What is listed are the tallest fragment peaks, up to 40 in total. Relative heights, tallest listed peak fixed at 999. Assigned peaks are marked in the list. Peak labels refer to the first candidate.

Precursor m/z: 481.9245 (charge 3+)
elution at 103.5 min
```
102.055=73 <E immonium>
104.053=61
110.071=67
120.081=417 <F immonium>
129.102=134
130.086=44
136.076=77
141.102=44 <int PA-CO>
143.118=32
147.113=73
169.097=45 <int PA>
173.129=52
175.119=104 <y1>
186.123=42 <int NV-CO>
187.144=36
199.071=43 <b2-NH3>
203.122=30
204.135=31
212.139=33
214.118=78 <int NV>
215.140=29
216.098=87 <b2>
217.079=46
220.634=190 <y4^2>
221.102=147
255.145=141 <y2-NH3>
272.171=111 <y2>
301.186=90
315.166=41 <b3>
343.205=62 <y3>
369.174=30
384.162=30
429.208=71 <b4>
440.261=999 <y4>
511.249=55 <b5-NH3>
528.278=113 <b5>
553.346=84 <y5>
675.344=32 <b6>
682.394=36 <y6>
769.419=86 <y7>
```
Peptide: TNVNVFSELPAPR
Estimated confidence: confident
Precursor mass error: -0.1 ppm
Bonds covered: 11 of 12
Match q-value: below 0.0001
Protein's organism: Mus musculus
Precursor neutral mass: 1442.752 Da

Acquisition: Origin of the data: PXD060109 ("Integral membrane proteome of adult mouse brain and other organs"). The sample comes from Mus musculus. Recorded for this sample: genotype: wild type; material: lung; extract: integral membrane fraction (carbonate-extracted); time: adult. Enzyme used for proteolysis: trypsin.